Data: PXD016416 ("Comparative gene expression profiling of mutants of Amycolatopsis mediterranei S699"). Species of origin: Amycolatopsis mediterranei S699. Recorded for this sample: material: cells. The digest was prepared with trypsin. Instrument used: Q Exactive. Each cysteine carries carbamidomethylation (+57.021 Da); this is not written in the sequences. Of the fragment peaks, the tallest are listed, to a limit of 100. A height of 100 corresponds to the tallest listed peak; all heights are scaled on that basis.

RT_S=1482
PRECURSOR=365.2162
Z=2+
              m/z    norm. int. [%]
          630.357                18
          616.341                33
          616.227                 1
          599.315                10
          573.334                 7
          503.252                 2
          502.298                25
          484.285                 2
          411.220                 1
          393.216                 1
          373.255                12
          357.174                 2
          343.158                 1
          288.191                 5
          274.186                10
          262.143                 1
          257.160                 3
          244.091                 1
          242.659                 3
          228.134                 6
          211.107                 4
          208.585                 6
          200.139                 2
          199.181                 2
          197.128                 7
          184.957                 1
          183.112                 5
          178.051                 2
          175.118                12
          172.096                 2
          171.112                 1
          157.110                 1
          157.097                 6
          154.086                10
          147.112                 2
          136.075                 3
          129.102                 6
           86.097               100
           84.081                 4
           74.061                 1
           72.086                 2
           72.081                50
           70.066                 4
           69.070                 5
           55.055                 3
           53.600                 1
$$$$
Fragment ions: y1+ = 175.118 | y2+ = 274.186 | y3+ = 373.255 | y4+ = 502.298 | y5+ = 573.334 | y6+ = 630.357 | b2+ = 157.097 | b3+ = 228.134 | b4+ = 357.174 | y1-H2O+ = 157.110 | y2-NH3+ = 257.160 | y4-H2O+ = 484.285 | a2+ = 129.102 | a3+ = 200.139 | imm. V = 72.081
Possible identities:
- VGAEVVR [near certain, 99%]
Theoretical neutral mass: 728.4181 Da; Error: -0.3 ppm; Share of listed intensity explained: 42%; Bond coverage: 6 of 6; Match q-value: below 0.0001; Measured neutral mass: 728.418 Da; Residues whose order the peaks leave open: none